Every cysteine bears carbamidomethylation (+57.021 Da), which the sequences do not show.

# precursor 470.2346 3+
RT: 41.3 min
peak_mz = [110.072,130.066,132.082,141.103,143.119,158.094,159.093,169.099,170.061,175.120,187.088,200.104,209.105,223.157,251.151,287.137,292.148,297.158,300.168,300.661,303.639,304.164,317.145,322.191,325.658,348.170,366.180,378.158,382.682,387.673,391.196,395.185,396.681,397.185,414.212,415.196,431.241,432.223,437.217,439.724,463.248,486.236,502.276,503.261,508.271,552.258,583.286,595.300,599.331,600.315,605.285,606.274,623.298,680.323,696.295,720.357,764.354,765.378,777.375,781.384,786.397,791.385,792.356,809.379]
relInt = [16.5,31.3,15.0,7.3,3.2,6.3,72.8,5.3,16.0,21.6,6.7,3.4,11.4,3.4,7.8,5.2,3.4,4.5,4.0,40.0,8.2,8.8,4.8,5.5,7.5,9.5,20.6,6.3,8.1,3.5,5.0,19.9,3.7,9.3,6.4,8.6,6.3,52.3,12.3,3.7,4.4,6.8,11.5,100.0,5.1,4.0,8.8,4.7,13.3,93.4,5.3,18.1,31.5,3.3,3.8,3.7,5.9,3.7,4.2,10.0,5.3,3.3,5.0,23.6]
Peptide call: WAHLDWPAQQ[+0.9840]R (99%)
Modifications: deamidation on Q10 | Molecular formula: C65H89N19O17 | Matched intensity: 73% | Protein match: Perilipin-5 (PLIN5, Q00G26) | Neutral mass: 1407.682 Da
Peak assignments:
175.120 y1
304.164 y2
432.223 y3
503.261 y4
600.315 y5
300.661 y5++
786.397 y6
395.185 b3
508.271 b4
623.298 b5
809.379 b6
158.094 y1-NH3
287.137 y2-NH3
414.212 y3-H2O
415.196 y3-NH3
486.236 y4-NH3
583.286 y5-NH3
292.148 y5-NH3++
605.285 b5-H2O
595.300 a5
781.384 a6
141.103 internal-PA-CO
169.099 internal-PA
200.104 internal-AQ
209.105 internal-AH
223.157 internal-HL-CO
251.151 internal-HL
297.158 internal-PAQ
322.191 internal-AHL
366.180 internal-HLD
437.217 internal-AHLD
552.258 internal-HLDW
110.072 Imm-H
159.093 Imm-W

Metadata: Source organism: Homo sapiens. The protease used was trypsin. Which fragmentation method? HCD.